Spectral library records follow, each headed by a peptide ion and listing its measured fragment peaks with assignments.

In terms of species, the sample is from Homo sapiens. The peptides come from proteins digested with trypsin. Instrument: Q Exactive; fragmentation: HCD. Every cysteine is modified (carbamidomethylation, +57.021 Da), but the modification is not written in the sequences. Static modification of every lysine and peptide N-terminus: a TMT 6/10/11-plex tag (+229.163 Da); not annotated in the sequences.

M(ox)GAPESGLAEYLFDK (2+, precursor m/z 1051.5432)
```text
120.0811 : 74 (immonium F)
138.0551 : 104
173.1496 : 82
175.1191 : 53
186.1529 : 62
198.0764 : 35
201.1720 : 39
204.0869 : 42
227.1025 : 49
229.1668 : 50
230.1702 : 791 (cleaved tag)
248.1804 : 83
285.2126 : 71
313.2076 : 93
314.1348 : 44 (int(PES))
370.2293 : 174 (b2-CH4SO)
375.2729 : 58
376.2758 : 850 (y1)
377.2060 : 73 (b1)
413.2710 : 333
434.2272 : 71 (b2)
441.2660 : 463 (b3-CH4SO)
456.2457 : 42
477.2690 : 120 (a3)
491.3028 : 200 (y2)
505.2644 : 149 (b3)
555.2776 : 35 (int(PESGLA))
555.3447 : 35
638.3710 : 236 (y3)
667.3626 : 108 (b5-CH4SO)
741.4243 : 77
751.4558 : 165 (y4)
754.3913 : 54 (b6-CH4SO)
799.4219 : 39 (y12++)
811.4152 : 81 (b7-CH4SO)
857.4058 : 55 (b7-H2O)
896.5033 : 68 (y5-H2O)
914.5195 : 207 (y5)
924.5028 : 94 (b8-CH4SO)
976.5234 : 65
984.5101 : 61
995.5325 : 86 (b9-CH4SO)
1010.5442 : 63
1019.0467 : 51
1019.5482 : 999 (precursor-CH4SO++)
1043.5612 : 81 (y6)
1114.6018 : 126 (y7)
1124.5757 : 189 (b10-CH4SO)
1259.6530 : 37
1284.7046 : 97 (y9)
1287.6440 : 127 (b11-CH4SO)
1371.7341 : 93 (y10)
1400.7235 : 97 (b12-CH4SO)
1443.7168 : 36
1547.7946 : 43 (b13-CH4SO)
1597.8306 : 246 (y12)
1662.8191 : 129 (b14-CH4SO)
1680.8346 : 43
1725.8895 : 86 (y14)
1808.9180 : 51
1865.9586 : 55
1880.9613 : 72
1882.9774 : 79
1883.9713 : 229
```
Certainty: 0.99

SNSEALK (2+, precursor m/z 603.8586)
```text
173.1498 : 35
175.1189 : 70
175.1561 : 58
176.1596 : 60
186.1526 : 32
188.1598 : 111
230.1701 : 999 (cleaved tag)
230.1819 : 29
248.1810 : 82
289.2068 : 29 (a1)
316.2186 : 25
317.2021 : 96 (b1)
344.2124 : 126
345.1962 : 23
376.2756 : 326 (y1)
387.2552 : 24
390.2000 : 27
400.2397 : 22
431.2451 : 23 (b2)
433.2971 : 61
459.2399 : 257
489.3611 : 102 (y2)
490.3188 : 221
516.2610 : 27
518.2777 : 21 (b3)
560.3972 : 127 (y3)
567.7821 : 17
571.2938 : 21
575.2995 : 84
585.2834 : 22
594.3427 : 101
594.8479 : 114 (precursor-H2O++)
595.3412 : 116 (precursor-NH3++)
619.3210 : 50 (a4)
647.3180 : 160 (b4)
667.3967 : 30
688.3815 : 23
689.4409 : 33 (y4)
716.3777 : 92
718.3557 : 197 (b5)
747.4583 : 182
753.0339 : 20
773.3971 : 35
774.8466 : 18
776.4713 : 28 (y5)
830.4186 : 24
831.4382 : 123 (b6)
845.4458 : 25
848.4304 : 31
849.4463 : 70
862.4832 : 73
873.4848 : 19 (y6-NH3)
890.5144 : 71 (y6)
932.4807 : 31
976.5161 : 98
977.5363 : 116
998.4355 : 19
1001.5311 : 23
1030.5433 : 20
1031.5491 : 94
1035.5621 : 28
1047.5659 : 60
1048.5635 : 526
1049.5740 : 660
```
Certainty: 0.99

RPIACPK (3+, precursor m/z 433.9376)
```text
120.0808 : 101
133.0431 : 154 (immonium C(cam))
136.0756 : 94
158.0926 : 85
173.1495 : 45
175.1189 : 520
176.1595 : 42
183.1494 : 35
188.1596 : 117
219.6550 : 48
229.1855 : 32
230.1701 : 999 (cleaved tag)
233.6518 : 48 (b2-NH3++)
237.1678 : 107 (y2++)
248.1806 : 896
262.1509 : 34
276.1965 : 226
284.7096 : 183
289.1622 : 33
315.1553 : 32
317.2018 : 36
319.2096 : 46
320.2288 : 195
329.2394 : 52
344.2135 : 44
344.2497 : 113
345.2588 : 36
362.7469 : 36
365.2390 : 37
367.2283 : 133
368.7367 : 95
369.2442 : 257
376.2756 : 559 (y1)
380.7473 : 42
382.5638 : 32
393.2353 : 39
400.2431 : 262
414.2415 : 54 (b5++)
416.0365 : 37
438.3019 : 41
448.2777 : 33
466.2982 : 200 (b2-NH3)
471.7721 : 44
473.3284 : 677 (y2)
500.3550 : 32
535.8195 : 92
551.3881 : 89
558.3309 : 34
564.3289 : 37
571.3378 : 34
571.8401 : 284
573.3417 : 245
579.3815 : 300 (b3-NH3)
633.3586 : 89 (y3)
650.4176 : 218 (b4-NH3)
657.3008 : 33
704.3970 : 77 (y4)
708.4523 : 91
709.3552 : 36
712.4612 : 43
736.4683 : 115
799.4859 : 53
983.5464 : 37
991.5617 : 33
```
Certainty: 0.95

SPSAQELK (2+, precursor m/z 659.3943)
```text
158.1361 : 13
161.3625 : 13
167.0816 : 14 (int(PS-H2O))
173.1496 : 71
175.1190 : 34
175.1561 : 29
176.1597 : 34
178.8923 : 15
180.1258 : 13
185.0919 : 24 (int(PS))
186.1527 : 34
188.1597 : 74
200.1039 : 15 (int(AQ))
212.1028 : 24
217.8725 : 16
226.0826 : 14
230.1701 : 999 (cleaved tag)
230.1818 : 29
238.1183 : 25 (int(PSA-H2O))
248.1811 : 88
256.1288 : 17 (int(PSA))
273.2122 : 21
275.6975 : 17
287.1914 : 36
289.2068 : 294 (a1)
317.2020 : 408 (b1)
317.6785 : 17
347.5938 : 16
376.2759 : 440 (y1)
489.3604 : 260 (y2)
501.2872 : 23 (b3)
532.2906 : 23
544.3277 : 27 (a4)
570.3074 : 27
572.3242 : 106 (b4)
618.3289 : 27
618.4047 : 103 (y3)
622.0280 : 22
639.0344 : 25
644.8902 : 26
650.8866 : 74
661.3339 : 40
700.3813 : 79 (b5)
700.4557 : 74
746.4618 : 84 (y4)
801.4362 : 23 (a6)
802.4391 : 26
817.4988 : 81 (y5)
829.4230 : 201 (b6)
845.4573 : 42
904.5382 : 26 (y6)
914.5186 : 32 (a7)
942.5121 : 34 (b7)
943.5179 : 37 (b7 isotope)
953.3547 : 27
1001.5815 : 263 (y7)
1085.7882 : 28
1088.6150 : 71
1120.6885 : 31
1144.6389 : 30
1145.6501 : 38
1160.6501 : 151
1161.6531 : 334
1163.6624 : 353
```
Certainty: 0.99

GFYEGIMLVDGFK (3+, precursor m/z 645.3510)
```text
120.0810 : 50 (immonium F)
125.0598 : 14
136.0757 : 21 (immonium Y)
143.1178 : 17
155.0703 : 23
169.0970 : 11
172.1152 : 22
173.0808 : 20
176.1594 : 13
177.1022 : 12
185.1649 : 56 (int(LV-CO))
187.1076 : 18 (int(VD-CO))
213.1598 : 18 (int(LV))
215.1029 : 17 (int(VD))
217.1368 : 91 (int(IM-CO))
230.1700 : 219 (cleaved tag)
245.1316 : 46 (int(IM))
248.1802 : 12
259.1962 : 26 (a1)
272.1241 : 14 (int(VDG))
287.1911 : 47 (b1)
328.1871 : 15 (int(LVD))
363.6865 : 48
376.2755 : 353 (y1)
392.1967 : 35
406.2657 : 50 (a2)
434.2597 : 126 (b2)
523.3439 : 139 (y2)
562.3586 : 12 (y3-H2O)
569.3289 : 57 (a3)
580.3654 : 534 (y3)
597.3232 : 155 (b3)
677.3817 : 36 (y4-H2O)
694.3896 : 14
695.3922 : 464 (y4)
698.3708 : 40 (a4)
726.3656 : 199 (b4)
755.3910 : 38 (a5)
776.4487 : 26 (y5-H2O)
782.3826 : 32
783.3871 : 999 (b5)
794.4605 : 166 (y5)
868.4761 : 287 (a6)
878.4619 : 17 (b6-H2O)
895.4766 : 22
896.4712 : 667 (b6)
907.5451 : 52 (y6)
983.5217 : 15
999.5172 : 28 (a7)
1027.5112 : 333 (b7)
1112.6005 : 12 (a8)
1140.5928 : 39 (b8)
```
Certainty: 0.90